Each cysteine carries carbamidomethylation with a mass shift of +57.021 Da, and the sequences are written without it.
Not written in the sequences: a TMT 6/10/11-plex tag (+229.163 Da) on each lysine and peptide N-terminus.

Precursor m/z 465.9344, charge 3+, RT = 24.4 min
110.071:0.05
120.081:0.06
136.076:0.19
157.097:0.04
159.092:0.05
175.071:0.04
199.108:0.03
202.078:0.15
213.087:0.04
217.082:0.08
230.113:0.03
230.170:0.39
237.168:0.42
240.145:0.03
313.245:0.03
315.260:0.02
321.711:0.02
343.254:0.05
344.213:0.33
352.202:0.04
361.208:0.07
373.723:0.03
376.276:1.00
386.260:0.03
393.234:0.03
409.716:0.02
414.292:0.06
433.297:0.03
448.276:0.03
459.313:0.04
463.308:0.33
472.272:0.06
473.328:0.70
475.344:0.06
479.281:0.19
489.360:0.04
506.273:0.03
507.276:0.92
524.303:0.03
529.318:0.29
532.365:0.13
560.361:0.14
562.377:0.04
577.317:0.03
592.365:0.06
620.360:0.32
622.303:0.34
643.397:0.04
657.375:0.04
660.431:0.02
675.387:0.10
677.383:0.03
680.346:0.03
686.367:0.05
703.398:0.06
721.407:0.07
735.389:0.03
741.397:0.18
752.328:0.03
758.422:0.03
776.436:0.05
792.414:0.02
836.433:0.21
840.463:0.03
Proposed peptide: NYLTDSPK
Confidence: 0.99
Mods: only the fixed ones; Formula: C57[13C]8H104N12[15N]2O19; Theoretical neutral mass: 1394.7811 Da; Share of listed intensity explained: 65%; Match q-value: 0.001; Protein match: Bulb-type lectin domain-containing protein (EU348_09975, A0A411DMD8); Stretches of unproven order: none
Peak labels: immonium Y = 136.076, internal TD = 217.082, whole tag = 230.170, y2++ = 237.168, b1+ = 344.213, y1+ = 376.276, y2+ = 473.328, a2+ = 479.281, b2+ = 507.276, y3+ = 560.361, a3+ = 592.365, b3+ = 620.360, y4-H2O+ = 657.375, y4+ = 675.387, b4-H2O+ = 703.398, b4+ = 721.407, y5-H2O+ = 758.422, y5+ = 776.436, b5+ = 836.433

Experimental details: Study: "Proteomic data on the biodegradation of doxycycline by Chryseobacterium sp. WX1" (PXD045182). Taxonomy: Chryseobacterium sp. P567. Proteins were digested with trypsin. Precursors were fragmented using HCD; instrument: Orbitrap Exploris 480.